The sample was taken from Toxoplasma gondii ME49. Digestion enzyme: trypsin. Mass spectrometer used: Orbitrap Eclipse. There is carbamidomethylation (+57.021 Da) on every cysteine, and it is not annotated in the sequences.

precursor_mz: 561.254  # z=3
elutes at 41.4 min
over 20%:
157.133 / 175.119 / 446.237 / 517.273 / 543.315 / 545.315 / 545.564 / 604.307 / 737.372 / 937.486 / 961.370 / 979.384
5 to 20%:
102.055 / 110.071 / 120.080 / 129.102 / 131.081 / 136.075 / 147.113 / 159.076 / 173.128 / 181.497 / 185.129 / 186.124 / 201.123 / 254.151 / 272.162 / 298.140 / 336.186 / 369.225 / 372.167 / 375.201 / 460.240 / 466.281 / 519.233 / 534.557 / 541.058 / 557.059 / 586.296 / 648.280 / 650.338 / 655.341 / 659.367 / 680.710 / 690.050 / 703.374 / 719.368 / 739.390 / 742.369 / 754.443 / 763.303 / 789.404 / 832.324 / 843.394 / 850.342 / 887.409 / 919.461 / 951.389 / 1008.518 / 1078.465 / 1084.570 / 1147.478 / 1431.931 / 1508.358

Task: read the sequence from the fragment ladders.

From precursor m/z 561.254 and charge 3+, the neutral mass comes to 1680.740 Da.

y-ion ladder, read starting at the C-terminus, from H2O plus a proton (19.018):
y1 175.119: +156.101 = R
y3 375.201: +200.082 = maybe A + E; order not shown
y4 446.237: +71.036 = A
y5 517.273: +71.036 = A
y6 604.307: +87.034 = S
y7 703.374: +99.067 = V
y9 919.461: +216.087 = maybe D + T, or E + S; order not shown
Final y -> MH+: 762.29 = a gap, left open

The b ladder begins at 1.007 (a proton) and is read from the N-terminus:
b? 372.167: +371.160 = a gap, left open
b? 519.233: +147.066 = F
b? 648.280: +129.047 = E
b? 763.303: +115.023 = D
b? 850.342: +87.039 = S
b? 979.384: +129.042 = E

That gives {371.160}FEDSEVSAA{200.082}R; these steps do not settle the rest.

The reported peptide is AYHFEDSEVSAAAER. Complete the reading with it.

371.160: AYH, 371.159 by calculation
200.082: AE, 200.080 by calculation
The whole peptide comes to 1680.738 Da, against 1680.740 measured.

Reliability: 0.99
Peak annotations:
175.119 → y1+
375.201 → y3+
446.237 → y4+
517.273 → y5+
604.307 → y6+
703.374 → y7+
919.461 → y9+
372.167 → b3+
519.233 → b4+
648.280 → b5+
763.303 → b6+
850.342 → b7+
979.384 → b8+
586.296 → y6-H2O+
832.324 → b7-H2O+
961.370 → b8-H2O+
1147.478 → b10-H2O+
951.389 → a8+
131.081 → internal SA-CO
159.076 → internal SA
102.055 → imm(E)
110.071 → imm(H)
120.080 → imm(F)
136.075 → imm(Y)